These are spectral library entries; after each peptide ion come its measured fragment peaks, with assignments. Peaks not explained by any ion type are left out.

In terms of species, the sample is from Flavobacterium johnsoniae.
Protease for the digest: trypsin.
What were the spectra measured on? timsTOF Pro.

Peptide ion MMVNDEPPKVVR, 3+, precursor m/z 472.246
323.208/2 int PPK
329.143/9 int VND
348.234/5 y6^2
356.231/3 y3-17
373.254/8 y3
501.350/10 y4
568.313/5 y10-17^2
598.405/44 y5
633.835/3 y11-17^2
695.457/100 y6
806.492/6 y7-18
824.509/15 y7
939.529/21 y8
1053.569/29 y9
1152.630/30 y10
1283.672/18 y11
Chance of being right: 0.99

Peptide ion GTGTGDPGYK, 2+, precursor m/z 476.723
274.106/4 int TGD
317.140/2 b4
318.144/5 int PGY
367.196/8 y3
433.171/2 int DPGY
439.208/5 y9-18^2
446.239/5 y4-18
464.251/100 y4
467.719/6 precursor-18^2
471.183/13 b6-18
561.263/2 y5-18
579.280/7 y5
618.284/1 y6-18
636.303/46 y6
737.338/22 y7
776.368/24 y8-18
777.355/3 y8-17
794.370/91 y8
Chance of being right: 0.99